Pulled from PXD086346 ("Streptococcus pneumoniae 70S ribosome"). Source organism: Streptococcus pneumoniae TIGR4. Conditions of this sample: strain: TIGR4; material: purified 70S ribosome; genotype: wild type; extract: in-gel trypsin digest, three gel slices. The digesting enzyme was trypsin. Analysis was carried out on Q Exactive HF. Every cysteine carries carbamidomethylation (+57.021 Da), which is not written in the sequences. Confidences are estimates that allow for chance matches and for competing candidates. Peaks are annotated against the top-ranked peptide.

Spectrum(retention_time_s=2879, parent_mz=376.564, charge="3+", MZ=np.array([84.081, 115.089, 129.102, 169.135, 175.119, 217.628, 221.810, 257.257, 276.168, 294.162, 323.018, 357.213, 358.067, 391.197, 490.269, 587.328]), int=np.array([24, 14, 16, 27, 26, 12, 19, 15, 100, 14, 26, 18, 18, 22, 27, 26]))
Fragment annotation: y1 +R at 175.12, y2 +T at 276.17, y3 +D at 391.20, y4 +V at 490.27, y5^2 +P at 294.16, imm(K-NH3) at 84.08
Best hit: IKVTVPVDTR (99%)
PTMs: none; Molecular formula: C50H90N14O15; Theoretical neutral mass: 1126.6710 Da; Intensity explained: 53%; Source protein: Capsular polysaccharide biosynthesis protein CpsC (cpsC, Q97SJ6); Observed mass: 1126.670 Da; Order not fixed by the main ion series: I1-V5